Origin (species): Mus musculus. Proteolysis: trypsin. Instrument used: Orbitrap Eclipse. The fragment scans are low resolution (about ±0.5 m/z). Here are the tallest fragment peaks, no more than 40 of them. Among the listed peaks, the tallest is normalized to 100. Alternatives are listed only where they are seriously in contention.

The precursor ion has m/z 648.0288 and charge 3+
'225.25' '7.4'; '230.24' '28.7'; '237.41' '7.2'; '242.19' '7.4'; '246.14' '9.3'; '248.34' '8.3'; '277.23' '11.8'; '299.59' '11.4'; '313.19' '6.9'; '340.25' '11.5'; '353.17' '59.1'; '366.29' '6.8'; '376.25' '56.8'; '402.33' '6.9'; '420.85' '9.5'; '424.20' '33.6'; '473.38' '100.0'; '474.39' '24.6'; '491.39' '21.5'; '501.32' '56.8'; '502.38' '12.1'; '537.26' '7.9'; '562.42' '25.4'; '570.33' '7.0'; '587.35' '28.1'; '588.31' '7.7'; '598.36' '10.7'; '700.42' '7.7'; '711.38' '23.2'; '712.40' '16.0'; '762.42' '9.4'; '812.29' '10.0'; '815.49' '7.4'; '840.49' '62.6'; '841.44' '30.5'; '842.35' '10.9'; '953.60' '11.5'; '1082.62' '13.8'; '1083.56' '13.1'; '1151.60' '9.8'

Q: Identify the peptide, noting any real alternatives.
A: {"(+229.16)-DGVPLEIEC(+57.02)INPK(+229.16)": 0.99}

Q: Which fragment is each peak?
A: 237.41 y2^2, 376.25 y1, 402.33 b2, 420.85 b6^2, 473.38 y2, 474.39 y2 13C, 501.32 b3, 502.38 b3 13C, 587.35 y3, 588.31 y3 13C, 598.36 b4, 700.42 y4, 711.38 b5, 762.42 y11-NH3^2 or y11-H2O^2, 840.49 b6, 841.44 b6 13C, 953.60 b7, 1082.62 b8

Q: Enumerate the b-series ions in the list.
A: b2, b3, b4, b5, b6, b7 and b8.